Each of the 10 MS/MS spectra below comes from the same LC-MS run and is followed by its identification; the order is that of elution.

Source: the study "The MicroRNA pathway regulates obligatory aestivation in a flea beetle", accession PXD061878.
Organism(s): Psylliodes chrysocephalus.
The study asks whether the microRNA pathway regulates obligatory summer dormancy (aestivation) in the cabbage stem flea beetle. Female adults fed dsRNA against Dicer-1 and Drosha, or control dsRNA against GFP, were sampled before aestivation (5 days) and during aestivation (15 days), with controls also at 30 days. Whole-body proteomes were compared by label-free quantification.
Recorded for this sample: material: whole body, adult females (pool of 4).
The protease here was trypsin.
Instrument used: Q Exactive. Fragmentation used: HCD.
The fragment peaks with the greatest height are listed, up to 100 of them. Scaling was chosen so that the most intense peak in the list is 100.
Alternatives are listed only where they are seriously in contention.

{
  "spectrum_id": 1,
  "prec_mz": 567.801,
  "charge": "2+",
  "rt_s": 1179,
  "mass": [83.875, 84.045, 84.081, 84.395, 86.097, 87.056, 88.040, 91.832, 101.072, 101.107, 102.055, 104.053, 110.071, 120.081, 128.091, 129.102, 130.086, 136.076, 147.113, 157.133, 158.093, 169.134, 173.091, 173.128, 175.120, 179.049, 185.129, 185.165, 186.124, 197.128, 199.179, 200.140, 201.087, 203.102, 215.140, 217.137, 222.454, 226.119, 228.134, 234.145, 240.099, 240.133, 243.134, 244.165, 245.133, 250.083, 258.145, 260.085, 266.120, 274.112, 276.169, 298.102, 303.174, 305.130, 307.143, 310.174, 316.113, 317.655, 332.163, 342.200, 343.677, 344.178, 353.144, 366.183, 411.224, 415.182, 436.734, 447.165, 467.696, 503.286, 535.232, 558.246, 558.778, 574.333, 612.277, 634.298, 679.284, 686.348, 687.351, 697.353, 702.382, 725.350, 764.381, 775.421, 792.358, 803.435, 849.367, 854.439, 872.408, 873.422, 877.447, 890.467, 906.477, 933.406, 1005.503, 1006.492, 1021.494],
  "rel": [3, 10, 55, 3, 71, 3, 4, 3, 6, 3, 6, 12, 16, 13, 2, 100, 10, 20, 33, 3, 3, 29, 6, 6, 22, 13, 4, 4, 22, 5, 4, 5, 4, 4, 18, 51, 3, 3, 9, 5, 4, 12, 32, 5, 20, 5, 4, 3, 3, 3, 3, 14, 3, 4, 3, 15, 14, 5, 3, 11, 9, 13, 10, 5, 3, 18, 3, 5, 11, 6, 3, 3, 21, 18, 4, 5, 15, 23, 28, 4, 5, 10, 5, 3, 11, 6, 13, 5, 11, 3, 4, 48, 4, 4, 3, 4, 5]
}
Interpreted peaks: 175.12 [y1], 303.17 [y2], 503.29 [y4], 574.33 [y5], 702.38 [y6], 803.44 [y7], 890.47 [y8], 1021.49 [y9], 245.13 [b2], 332.16 [b3], 158.09 [y1-NH3], 436.73 [y8-H2O 2+], 217.14 [a2], 84.05 [immonium Q-NH3], 86.10 [immonium L/I], 101.07 [immonium Q], 104.05 [immonium M]
Possible peptides:
* IMSTQASLQR (confident)

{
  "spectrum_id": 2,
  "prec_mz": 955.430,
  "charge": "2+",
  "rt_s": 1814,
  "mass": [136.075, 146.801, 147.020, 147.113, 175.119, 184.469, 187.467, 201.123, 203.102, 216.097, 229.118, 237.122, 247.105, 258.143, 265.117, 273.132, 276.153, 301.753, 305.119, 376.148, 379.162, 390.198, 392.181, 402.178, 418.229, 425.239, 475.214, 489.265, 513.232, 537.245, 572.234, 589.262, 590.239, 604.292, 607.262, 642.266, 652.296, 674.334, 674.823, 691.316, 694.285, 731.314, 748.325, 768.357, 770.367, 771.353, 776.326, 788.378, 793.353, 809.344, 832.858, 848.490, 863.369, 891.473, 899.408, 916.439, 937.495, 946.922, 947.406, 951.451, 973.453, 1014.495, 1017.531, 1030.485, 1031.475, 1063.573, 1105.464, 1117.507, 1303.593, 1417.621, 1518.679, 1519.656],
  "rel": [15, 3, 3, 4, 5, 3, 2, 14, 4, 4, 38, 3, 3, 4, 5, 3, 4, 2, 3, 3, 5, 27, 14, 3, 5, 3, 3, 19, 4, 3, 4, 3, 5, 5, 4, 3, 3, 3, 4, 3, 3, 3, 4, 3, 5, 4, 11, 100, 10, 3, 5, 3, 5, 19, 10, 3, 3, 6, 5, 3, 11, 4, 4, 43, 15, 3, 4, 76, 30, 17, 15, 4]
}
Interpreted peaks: 147.11 [y1], 276.15 [y2], 390.20 [y3], 489.27 [y4], 604.29 [y5], 691.32 [y6], 788.38 [y7], 916.44 [y8], 973.45 [y9], 1030.49 [y10], 1117.51 [y11], 1303.59 [y12], 652.30 [y12 2+], 1417.62 [y13], 1518.68 [y14], 229.12 [b2], 392.18 [b3], 607.26 [b5], 793.35 [b6], 258.14 [y2-H2O], 770.37 [y7-H2O], 771.35 [y7-NH3], 899.41 [y8-NH3], 832.86 [y15-NH3 2+], 475.21 [b4-H2O], 589.26 [b5-H2O], 590.24 [b5-NH3], 776.33 [b6-NH3], 863.37 [b7-NH3], 1105.46 [b10-NH3], 201.12 [a2], 946.92 [precursor-NH3 2+], 216.10 [int. TN], 237.12 [int. YT-CO], 247.11 [int. YT-H2O], 265.12 [int. YT], 379.16 [int. YTN], 402.18 [int. TNW], 513.23 [int. PSDVN], 136.08 [immonium Y]
Possible peptides:
* VEYTNWSGGQPSDVNEK (confident)

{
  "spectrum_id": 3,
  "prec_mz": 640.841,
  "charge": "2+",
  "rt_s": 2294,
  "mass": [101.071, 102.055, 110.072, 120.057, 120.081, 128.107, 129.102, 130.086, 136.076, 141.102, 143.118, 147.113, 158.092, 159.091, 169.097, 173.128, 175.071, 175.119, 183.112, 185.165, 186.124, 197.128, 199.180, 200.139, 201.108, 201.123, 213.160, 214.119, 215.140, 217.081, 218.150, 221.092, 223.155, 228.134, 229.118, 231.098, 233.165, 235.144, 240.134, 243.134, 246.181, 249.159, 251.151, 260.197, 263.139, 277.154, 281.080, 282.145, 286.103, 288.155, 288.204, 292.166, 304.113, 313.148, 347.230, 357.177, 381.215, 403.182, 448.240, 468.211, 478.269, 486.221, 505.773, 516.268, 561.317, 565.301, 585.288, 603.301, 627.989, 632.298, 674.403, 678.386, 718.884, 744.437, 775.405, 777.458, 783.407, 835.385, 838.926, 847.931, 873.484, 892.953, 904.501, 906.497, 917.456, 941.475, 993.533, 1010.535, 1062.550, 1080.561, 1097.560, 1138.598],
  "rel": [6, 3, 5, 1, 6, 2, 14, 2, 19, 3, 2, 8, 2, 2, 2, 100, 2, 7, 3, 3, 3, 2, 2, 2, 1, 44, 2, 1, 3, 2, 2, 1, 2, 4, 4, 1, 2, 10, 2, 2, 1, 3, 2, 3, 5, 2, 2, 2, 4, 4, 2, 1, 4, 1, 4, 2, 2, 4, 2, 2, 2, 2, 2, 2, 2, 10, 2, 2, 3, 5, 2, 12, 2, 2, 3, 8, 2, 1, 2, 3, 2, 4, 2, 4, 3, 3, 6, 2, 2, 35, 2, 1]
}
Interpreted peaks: 147.11 [y1], 246.18 [y2], 347.23 [y3], 478.27 [y4], 565.30 [y5], 678.39 [y6], 777.46 [y7], 906.50 [y8], 993.53 [y9], 1080.56 [y10], 201.12 [b2], 288.16 [b3], 603.30 [b6], 129.10 [y1-H2O], 130.09 [y1-NH3], 1062.55 [y10-H2O], 183.11 [b2-H2O], 357.18 [b4-H2O], 486.22 [b5-H2O], 585.29 [b6-H2O], 173.13 [a2], 175.07 [int. SS], 185.17 [int. VI-CO], 213.16 [int. VI], 217.08 [int. SE], 229.12 [int. EV], 286.10 [int. SSE-H2O], 304.11 [int. SSE], 403.18 [int. VSSE], 102.06 [immonium E]
Possible peptides:
* TVSSEVISMTVK (confident)

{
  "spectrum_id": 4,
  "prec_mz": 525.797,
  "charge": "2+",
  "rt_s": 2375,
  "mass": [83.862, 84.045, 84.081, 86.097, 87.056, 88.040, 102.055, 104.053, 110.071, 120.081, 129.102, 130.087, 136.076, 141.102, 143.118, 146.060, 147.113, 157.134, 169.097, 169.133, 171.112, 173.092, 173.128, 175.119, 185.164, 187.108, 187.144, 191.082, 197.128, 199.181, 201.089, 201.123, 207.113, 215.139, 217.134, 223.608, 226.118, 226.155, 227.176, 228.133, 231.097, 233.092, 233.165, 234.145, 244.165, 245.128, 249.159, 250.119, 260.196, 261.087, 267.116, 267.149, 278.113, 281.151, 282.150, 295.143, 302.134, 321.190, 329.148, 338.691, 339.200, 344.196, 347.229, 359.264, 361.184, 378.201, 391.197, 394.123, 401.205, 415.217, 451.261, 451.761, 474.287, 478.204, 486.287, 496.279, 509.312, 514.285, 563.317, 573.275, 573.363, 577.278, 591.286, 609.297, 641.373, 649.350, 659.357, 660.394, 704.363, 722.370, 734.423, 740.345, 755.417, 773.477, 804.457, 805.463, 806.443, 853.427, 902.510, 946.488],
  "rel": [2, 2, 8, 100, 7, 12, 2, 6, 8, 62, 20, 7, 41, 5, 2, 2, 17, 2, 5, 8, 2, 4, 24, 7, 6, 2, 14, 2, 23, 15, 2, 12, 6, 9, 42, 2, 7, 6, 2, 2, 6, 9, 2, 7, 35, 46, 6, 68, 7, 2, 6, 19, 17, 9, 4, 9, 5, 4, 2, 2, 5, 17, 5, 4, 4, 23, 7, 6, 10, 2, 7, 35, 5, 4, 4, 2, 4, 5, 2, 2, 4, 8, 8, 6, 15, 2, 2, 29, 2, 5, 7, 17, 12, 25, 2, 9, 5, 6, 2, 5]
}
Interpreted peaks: 147.11 [y1], 260.20 [y2], 359.26 [y3], 474.29 [y4], 573.36 [y5], 660.39 [y6], 773.48 [y7], 278.11 [b2], 391.20 [b3], 129.10 [y1-H2O], 130.09 [y1-NH3], 261.09 [b2-NH3], 87.06 [a1], 250.12 [a2], 302.13 [int. SVD], 401.21 [int. SVDV], 415.22 [int. ISVD], 84.08 [immonium K-NH3], 86.10 [immonium L/I], 88.04 [immonium D], 136.08 [immonium Y]
Possible peptides:
* NYISVDVIK (confident)

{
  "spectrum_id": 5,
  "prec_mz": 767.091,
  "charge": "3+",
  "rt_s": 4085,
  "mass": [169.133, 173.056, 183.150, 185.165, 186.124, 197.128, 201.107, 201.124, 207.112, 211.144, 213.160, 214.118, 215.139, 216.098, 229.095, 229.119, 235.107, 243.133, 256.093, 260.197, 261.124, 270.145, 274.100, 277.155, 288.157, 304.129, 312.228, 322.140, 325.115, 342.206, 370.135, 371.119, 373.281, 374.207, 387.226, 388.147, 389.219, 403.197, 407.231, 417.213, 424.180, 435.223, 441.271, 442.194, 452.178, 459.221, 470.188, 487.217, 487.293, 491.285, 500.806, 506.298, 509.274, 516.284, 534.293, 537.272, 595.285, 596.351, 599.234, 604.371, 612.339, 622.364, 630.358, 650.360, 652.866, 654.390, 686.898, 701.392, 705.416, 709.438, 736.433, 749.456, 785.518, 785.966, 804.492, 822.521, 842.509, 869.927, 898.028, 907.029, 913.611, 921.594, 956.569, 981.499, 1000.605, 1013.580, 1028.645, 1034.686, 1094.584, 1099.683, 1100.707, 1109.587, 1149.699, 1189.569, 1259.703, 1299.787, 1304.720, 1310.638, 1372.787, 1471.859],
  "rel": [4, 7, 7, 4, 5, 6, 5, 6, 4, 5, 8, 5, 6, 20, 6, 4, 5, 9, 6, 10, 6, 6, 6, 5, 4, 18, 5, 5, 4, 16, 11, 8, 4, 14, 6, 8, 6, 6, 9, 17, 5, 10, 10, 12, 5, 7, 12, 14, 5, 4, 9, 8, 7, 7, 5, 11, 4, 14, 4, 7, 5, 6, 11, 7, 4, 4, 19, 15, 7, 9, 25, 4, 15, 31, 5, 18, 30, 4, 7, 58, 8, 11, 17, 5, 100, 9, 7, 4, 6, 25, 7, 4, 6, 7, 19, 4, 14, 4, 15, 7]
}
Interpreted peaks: 260.20 [y2], 373.28 [y3], 785.52 [y7], 913.61 [y8], 1028.65 [y9], 1099.68 [y10], 1259.70 [y11], 630.36 [y11 2+], 1372.79 [y12], 686.90 [y12 2+], 1471.86 [y13], 736.43 [y13 2+], 785.97 [y14 2+], 842.51 [y15 2+], 907.03 [y16 2+], 956.57 [y17 2+], 1013.58 [y18 2+], 173.06 [b2], 274.10 [b3], 388.15 [b4], 487.22 [b5], 898.03 [y16-H2O 2+], 256.09 [b3-H2O], 370.14 [b4-H2O], 371.12 [b4-NH3], 470.19 [b5-NH3], 599.23 [b6-NH3], 459.22 [a5], 312.23 [int. LVV], 441.27 [int. VELV]
Possible peptides:
* GDTNVELVVLC[Carbamidomethyl]ADKPTLTLLK (confident)

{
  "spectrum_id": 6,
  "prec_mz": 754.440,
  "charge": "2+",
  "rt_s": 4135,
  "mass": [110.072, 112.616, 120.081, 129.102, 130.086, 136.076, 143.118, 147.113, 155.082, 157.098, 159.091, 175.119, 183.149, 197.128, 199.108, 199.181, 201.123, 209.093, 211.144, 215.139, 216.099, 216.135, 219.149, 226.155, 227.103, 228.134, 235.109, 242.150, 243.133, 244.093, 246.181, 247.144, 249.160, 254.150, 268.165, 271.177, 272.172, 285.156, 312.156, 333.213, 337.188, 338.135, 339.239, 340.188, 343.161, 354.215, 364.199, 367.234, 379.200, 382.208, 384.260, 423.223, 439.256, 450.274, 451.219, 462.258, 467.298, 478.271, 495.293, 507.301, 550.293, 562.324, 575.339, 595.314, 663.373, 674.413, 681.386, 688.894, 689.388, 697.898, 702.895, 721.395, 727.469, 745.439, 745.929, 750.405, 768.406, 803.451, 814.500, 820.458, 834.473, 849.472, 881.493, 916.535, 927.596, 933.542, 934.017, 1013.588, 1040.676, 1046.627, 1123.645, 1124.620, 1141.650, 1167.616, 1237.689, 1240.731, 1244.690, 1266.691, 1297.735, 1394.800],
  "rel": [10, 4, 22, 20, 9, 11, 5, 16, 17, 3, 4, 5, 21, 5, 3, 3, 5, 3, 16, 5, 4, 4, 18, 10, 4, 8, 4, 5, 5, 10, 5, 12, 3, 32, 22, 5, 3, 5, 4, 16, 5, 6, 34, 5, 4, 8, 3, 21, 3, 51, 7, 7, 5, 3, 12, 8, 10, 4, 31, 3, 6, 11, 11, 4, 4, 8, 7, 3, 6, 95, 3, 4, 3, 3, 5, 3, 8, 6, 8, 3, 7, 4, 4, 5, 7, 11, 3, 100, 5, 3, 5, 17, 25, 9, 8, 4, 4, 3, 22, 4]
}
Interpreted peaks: 147.11 [y1], 246.18 [y2], 333.21 [y3], 462.26 [y4], 575.34 [y5], 674.41 [y6], 803.45 [y7], 916.54 [y8], 1013.59 [y9], 507.30 [y9 2+], 1141.65 [y10], 1297.74 [y12], 1394.80 [y13], 697.90 [y13 2+], 211.14 [b2], 268.17 [b3], 367.23 [b4], 495.29 [b5], 834.47 [b8], 933.54 [b9], 1046.63 [b10], 129.10 [y1-H2O], 130.09 [y1-NH3], 1123.65 [y10-H2O], 1124.62 [y10-NH3], 562.32 [y10-H2O 2+], 688.89 [y13-H2O 2+], 689.39 [y13-NH3 2+], 478.27 [b5-NH3], 1244.69 [b12-H2O], 183.15 [a2], 339.24 [a4], 467.30 [a5], 745.44 [precursor-H2O 2+], 745.93 [precursor-NH3 2+], 155.08 [int. PG], 157.10 [int. GV], 215.14 [int. LE-CO], 228.13 [int. VQ], 243.13 [int. LE], 254.15 [int. PGV], 285.16 [int. GVQ], 340.19 [int. PLE], 382.21 [int. PGVQ], 439.26 [int. PLEV], 681.39 [int. PLEVLE]
Possible peptides:
* LPGVQPLEVLESVK (confident)

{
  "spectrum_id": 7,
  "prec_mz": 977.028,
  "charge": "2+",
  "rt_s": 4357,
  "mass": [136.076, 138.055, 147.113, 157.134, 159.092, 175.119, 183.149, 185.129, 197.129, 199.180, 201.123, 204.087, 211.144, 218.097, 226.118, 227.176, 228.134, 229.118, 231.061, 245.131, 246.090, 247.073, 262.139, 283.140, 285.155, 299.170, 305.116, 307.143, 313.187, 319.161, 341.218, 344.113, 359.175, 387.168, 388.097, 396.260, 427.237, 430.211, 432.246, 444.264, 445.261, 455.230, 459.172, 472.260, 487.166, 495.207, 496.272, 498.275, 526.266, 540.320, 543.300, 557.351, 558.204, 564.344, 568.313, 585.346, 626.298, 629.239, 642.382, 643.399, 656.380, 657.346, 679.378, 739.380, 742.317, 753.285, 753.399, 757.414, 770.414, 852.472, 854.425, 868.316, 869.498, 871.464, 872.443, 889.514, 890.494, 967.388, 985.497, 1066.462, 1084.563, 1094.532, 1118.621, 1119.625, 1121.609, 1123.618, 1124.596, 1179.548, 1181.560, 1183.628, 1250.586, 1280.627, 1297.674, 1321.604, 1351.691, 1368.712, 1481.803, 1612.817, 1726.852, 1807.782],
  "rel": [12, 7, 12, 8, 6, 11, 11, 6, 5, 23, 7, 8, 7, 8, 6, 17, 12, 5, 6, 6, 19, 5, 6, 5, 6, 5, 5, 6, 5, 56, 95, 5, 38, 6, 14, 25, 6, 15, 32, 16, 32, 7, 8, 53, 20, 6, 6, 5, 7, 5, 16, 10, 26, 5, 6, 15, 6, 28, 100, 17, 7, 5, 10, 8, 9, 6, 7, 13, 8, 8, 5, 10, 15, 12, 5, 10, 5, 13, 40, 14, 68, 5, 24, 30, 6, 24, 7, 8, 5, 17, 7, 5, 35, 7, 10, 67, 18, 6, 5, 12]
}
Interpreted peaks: 147.11 [y1], 262.14 [y2], 319.16 [y3], 432.25 [y4], 642.38 [y6], 757.41 [y7], 985.50 [y9], 1084.56 [y10], 1183.63 [y11], 1297.67 [y12], 1368.71 [y13], 1481.80 [y14], 227.18 [b2], 341.22 [b3], 472.26 [b4], 585.35 [b5], 656.38 [b6], 770.41 [b7], 869.50 [b8], 854.43 [y8-NH3], 1351.69 [y13-NH3], 455.23 [b4-NH3], 568.31 [b5-NH3], 753.40 [b7-NH3], 852.47 [b8-NH3], 199.18 [a2], 444.26 [a4], 557.35 [a5], 157.13 [int. IA-CO], 183.15 [int. PI-CO], 185.13 [int. IA], 211.14 [int. PI], 218.10 [int. NM-CO], 228.13 [int. IN], 245.13 [int. MI], 246.09 [int. NM], 285.16 [int. ANV], 299.17 [int. IAN], 313.19 [int. NVV], 359.18 [int. INM], 430.21 [int. NMIA]
Possible peptides:
* LINMIANVVNNDPIIGDK (confident)

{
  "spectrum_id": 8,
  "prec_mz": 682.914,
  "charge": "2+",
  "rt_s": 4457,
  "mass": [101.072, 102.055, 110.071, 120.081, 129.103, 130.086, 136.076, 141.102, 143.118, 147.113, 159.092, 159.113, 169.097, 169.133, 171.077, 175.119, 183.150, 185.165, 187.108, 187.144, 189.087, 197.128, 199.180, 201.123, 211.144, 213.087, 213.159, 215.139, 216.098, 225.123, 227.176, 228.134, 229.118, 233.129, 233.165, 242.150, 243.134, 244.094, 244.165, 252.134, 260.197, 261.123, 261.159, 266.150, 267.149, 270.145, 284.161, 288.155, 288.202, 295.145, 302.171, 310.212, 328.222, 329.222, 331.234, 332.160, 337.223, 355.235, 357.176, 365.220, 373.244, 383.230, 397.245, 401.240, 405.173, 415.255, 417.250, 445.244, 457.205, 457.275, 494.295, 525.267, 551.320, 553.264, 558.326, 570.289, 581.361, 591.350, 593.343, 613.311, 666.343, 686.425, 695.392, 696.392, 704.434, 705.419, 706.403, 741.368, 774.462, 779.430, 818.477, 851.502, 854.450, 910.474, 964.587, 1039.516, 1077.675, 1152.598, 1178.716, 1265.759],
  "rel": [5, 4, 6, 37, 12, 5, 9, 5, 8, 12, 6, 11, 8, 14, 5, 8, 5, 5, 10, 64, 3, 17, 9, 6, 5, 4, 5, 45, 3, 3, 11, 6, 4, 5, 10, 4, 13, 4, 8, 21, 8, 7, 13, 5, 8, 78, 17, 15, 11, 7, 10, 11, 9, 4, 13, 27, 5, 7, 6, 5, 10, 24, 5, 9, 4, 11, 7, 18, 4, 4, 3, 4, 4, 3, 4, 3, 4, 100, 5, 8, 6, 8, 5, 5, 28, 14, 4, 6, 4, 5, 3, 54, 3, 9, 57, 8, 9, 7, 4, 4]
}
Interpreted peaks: 147.11 [y1], 260.20 [y2], 331.23 [y3], 494.30 [y4], 591.35 [y5], 704.43 [y6], 851.50 [y7], 964.59 [y8], 1077.68 [y9], 1178.72 [y10], 1265.76 [y11], 187.11 [b2], 288.16 [b3], 401.24 [b4], 129.10 [y1-H2O], 130.09 [y1-NH3], 169.10 [b2-H2O], 270.15 [b3-H2O], 383.23 [b4-H2O], 159.11 [a2], 373.24 [a4], 171.08 [int. ST-H2O], 183.15 [int. IP-CO], 187.14 [int. TI-CO], 189.09 [int. ST], 197.13 [int. TI-H2O], 199.18 [int. IL-CO], 211.14 [int. IP], 215.14 [int. TI], 227.18 [int. IL], 233.13 [int. PY-CO], 233.17 [int. LF-CO], 261.12 [int. PY], 261.16 [int. LF], 284.16 [int. STI-H2O], 302.17 [int. STI], 310.21 [int. TIL-H2O], 328.22 [int. TIL], 332.16 [int. PYA], 415.26 [int. STIL], 445.24 [int. IPYA], 120.08 [immonium F], 136.08 [immonium Y]
Possible peptides:
* VSTILFIPYALK (confident)

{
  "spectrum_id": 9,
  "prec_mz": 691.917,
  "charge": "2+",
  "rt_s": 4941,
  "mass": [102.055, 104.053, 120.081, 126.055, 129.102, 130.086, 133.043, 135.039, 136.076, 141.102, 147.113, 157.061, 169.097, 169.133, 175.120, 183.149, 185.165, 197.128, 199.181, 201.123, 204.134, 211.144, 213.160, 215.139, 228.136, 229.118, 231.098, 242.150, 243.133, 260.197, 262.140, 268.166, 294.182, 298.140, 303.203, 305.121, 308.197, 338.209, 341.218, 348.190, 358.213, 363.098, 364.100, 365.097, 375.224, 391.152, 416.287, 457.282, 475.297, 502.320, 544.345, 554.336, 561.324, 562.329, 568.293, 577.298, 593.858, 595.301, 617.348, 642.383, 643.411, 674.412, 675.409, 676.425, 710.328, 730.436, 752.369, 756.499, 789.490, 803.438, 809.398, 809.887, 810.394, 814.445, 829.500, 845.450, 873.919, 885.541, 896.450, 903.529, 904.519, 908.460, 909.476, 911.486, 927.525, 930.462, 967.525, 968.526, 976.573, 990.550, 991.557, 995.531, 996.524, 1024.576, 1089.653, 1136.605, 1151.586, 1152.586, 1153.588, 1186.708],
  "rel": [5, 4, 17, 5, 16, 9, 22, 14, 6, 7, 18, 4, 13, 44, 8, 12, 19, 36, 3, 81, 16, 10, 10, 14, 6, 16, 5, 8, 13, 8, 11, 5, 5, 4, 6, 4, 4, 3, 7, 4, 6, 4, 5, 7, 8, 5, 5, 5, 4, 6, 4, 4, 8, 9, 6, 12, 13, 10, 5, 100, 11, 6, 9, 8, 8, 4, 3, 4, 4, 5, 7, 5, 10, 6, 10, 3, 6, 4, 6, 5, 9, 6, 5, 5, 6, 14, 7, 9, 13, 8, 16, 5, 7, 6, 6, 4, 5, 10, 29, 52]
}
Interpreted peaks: 147.11 [y1], 260.20 [y2], 502.32 [y4], 617.35 [y5], 730.44 [y6], 829.50 [y7], 976.57 [y8], 1089.65 [y9], 1186.71 [y10], 593.86 [y10 2+], 642.38 [y11 2+], 197.13 [b2], 294.18 [b3], 554.34 [b5], 129.10 [y1-H2O], 130.09 [y1-NH3], 169.13 [a2], 308.20 [int. PPL], 358.21 [int. PLF], 457.28 [int. PLFV], 102.06 [immonium E], 120.08 [immonium F]
Possible peptides:
* VPPLFVIDEILK (confident)

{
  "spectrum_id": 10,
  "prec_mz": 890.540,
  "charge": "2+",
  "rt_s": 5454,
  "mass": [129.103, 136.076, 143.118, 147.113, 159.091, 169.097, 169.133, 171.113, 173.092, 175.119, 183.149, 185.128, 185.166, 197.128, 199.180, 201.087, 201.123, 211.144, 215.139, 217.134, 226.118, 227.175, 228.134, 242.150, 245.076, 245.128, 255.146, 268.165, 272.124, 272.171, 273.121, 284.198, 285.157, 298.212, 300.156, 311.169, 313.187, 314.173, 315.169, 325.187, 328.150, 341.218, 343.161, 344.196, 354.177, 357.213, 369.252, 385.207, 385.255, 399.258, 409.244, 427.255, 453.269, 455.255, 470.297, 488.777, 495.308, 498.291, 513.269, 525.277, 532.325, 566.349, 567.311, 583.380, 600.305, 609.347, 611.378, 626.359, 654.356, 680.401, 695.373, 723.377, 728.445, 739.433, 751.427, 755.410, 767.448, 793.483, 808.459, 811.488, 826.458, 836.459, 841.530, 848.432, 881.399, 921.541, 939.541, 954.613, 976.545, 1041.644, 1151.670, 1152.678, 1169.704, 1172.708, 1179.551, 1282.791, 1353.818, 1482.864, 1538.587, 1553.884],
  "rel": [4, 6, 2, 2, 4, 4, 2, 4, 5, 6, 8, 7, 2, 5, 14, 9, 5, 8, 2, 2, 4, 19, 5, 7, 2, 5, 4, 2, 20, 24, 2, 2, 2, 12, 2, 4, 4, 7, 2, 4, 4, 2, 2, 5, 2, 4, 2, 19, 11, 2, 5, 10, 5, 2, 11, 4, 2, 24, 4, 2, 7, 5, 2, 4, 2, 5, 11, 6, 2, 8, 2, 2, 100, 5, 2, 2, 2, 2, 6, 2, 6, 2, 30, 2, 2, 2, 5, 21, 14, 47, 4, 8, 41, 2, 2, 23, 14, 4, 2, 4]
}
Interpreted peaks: 175.12 [y1], 272.17 [y2], 385.26 [y3], 532.33 [y4], 728.45 [y6], 841.53 [y7], 954.61 [y8], 1041.64 [y9], 1169.70 [y10], 1282.79 [y11], 1353.82 [y12], 1482.86 [y13], 227.18 [b2], 298.21 [b3], 427.26 [b4], 498.29 [b5], 611.38 [b6], 739.43 [b7], 939.54 [b9], 255.15 [y2-NH3], 1152.68 [y10-NH3], 409.24 [b4-H2O], 808.46 [b8-H2O], 921.54 [b9-H2O], 199.18 [a2], 399.26 [a4], 470.30 [a5], 583.38 [a6], 169.13 [int. PV-CO], 173.09 [int. AE-CO], 183.15 [int. IP-CO], 185.13 [int. LA], 197.13 [int. PV], 201.09 [int. AE], 201.12 [int. SL], 211.14 [int. IP], 242.15 [int. LQ], 272.12 [int. AEA], 313.19 [int. ALQ], 314.17 [int. LAE], 344.20 [int. PVF], 385.21 [int. LAEA]
Possible peptides:
* LLAEALQSLIPVFIPR (confident)